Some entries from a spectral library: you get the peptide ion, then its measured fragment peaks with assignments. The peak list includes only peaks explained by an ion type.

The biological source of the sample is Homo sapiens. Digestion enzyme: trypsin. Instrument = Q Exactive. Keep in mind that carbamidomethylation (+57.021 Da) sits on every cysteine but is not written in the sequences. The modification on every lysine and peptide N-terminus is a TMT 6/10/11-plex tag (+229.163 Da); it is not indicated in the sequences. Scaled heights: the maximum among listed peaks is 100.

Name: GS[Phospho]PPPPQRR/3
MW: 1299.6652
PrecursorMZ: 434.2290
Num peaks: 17
112.087 24 imm. R-NH3
158.092 19 y(1)-NH3
175.119 35 y(1)
230.170 54 intact tag
259.196 20 a(1)
287.191 32 b(1)
313.207 19 y(2)-H2O
356.212 100 b(2)-H3PO4
375.722 9 y(6)²⁺
401.569 16 parent-H3PO4³⁺
415.733 12 y(7)-NH3²⁺
424.248 39 y(7)²⁺
453.266 15 b(3)-H3PO4
479.273 12 internal-PPQR
576.325 11 internal-PPPQR
636.355 14 y(5)-NH3
733.409 54 y(6)-NH3
Confidence: 99%

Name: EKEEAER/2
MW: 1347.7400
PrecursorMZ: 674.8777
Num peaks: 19
112.087 13 imm. R-NH3
158.092 18 y(1)-NH3
175.119 100 y(1)
230.170 93 intact tag
304.161 6 y(2)
331.218 8 a(1)
359.211 15 b(1)
375.198 29 y(3)
487.781 10 b(4)²⁺
504.239 15 y(4)
587.823 7 b(6)²⁺
666.362 14 parent-NH3²⁺
687.388 7 internal-KEEA
716.471 6 b(2)
817.520 6 a(3)
845.512 10 b(3)
974.556 18 b(4)
990.543 8 y(6)
1045.592 9 b(5)
Confidence: 98%

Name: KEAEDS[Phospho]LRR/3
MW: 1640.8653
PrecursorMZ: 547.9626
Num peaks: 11
112.087 26 imm. R-NH3
157.108 10 y(1)-H2O
158.092 15 y(1)-NH3
175.119 100 y(1)
230.170 75 intact tag
257.166 6 y(4)-H3PO4²⁺
358.738 15 b(2)²⁺
513.329 11 y(4)-H3PO4
515.304 8 parent-H3PO4³⁺
516.294 24 b(5)²⁺
550.803 11 b(6)-H3PO4²⁺
Confidence: 99%